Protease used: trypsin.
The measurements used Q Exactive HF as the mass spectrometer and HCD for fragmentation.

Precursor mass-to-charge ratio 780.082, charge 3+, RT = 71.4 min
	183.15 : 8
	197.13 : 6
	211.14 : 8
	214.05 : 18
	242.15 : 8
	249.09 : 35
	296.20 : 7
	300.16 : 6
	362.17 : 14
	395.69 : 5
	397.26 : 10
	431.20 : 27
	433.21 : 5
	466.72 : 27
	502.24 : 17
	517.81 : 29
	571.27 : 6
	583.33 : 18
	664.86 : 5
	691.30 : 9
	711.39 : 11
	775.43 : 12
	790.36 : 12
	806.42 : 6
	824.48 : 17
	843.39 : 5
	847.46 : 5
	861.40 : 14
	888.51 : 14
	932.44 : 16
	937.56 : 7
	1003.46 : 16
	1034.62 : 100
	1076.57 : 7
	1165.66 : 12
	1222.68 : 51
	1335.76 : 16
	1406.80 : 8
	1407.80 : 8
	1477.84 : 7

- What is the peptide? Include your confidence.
  #1 TM(+15.99)LAEEVAAALGMPLLQWHIK - 99%

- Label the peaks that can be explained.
  183.15 [int PL-CO] | 211.14 [int PL] | 242.15 [int LQ] | 249.09 [b2] | 300.16 [int EVA] | 362.17 [b3] | 397.26 [y3] | 433.21 [b4] | 517.81 [y8²⁺] | 583.33 [y4] | 691.30 [b6] | 711.39 [y5] | 775.43 [int PLLQWH] | 790.36 [b7] | 824.48 [y6] | 843.39 [b8-H2O] | 861.40 [b8] | 932.44 [b9] | 937.56 [y7] | 1034.62 [y8] | 1165.66 [y9] | 1222.68 [y10] | 1335.76 [y11] | 1406.80 [y12] | 1407.80 [y12+i] | 1477.84 [y13]

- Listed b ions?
  b2, b3, b4, b6, b7, b8 and b9.

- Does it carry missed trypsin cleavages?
  None present.

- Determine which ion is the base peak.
  The annotation at m/z 1034.62 is y8, which stands for the last 8 residues (PLLQWHIK), charge 1+.